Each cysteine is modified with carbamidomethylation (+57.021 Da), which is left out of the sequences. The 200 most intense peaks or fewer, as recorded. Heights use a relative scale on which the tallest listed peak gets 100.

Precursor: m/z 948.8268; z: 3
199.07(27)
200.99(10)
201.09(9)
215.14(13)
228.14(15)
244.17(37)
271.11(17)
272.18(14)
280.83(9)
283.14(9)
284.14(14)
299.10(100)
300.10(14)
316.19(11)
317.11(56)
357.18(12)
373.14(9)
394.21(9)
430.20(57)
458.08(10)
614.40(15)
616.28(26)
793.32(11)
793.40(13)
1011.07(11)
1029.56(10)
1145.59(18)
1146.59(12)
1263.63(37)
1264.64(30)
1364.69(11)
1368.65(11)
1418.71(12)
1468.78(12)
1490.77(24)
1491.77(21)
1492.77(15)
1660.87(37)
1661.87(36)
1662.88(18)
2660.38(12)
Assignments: b3-H2O at 299.10 | b4 at 430.20 | b3 at 317.11 | y14 at 1660.87 | y2 at 244.17 | y10 at 1263.63 | y14 iso1 at 1661.87 | y10 iso1 at 1264.64 | b5 at 616.28 | y12 at 1490.77 | y12 iso1 at 1491.77 | y14 iso2 at 1662.88 | int. LN at 228.14 | y12 iso2 at 1492.77 | y5 at 614.40 | b3-H2O iso1 at 300.10 | int. LT at 215.14 | int. DALG at 357.18
Potential peptides:
  (carb)-GSELWLGVDALGLNIYEQNDRLTPK (prob. 0.40)
  another sequence or form (prob. 0.60)

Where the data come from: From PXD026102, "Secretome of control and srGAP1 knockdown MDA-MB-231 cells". The sample was taken from Homo sapiens. The sample: strain: MDA-MB-231; material: conditioned medium (secretome); health: breast cancer; time: 48 h conditioning. Protein cleavage by trypsin. Acquisition was done on Q Exactive HF.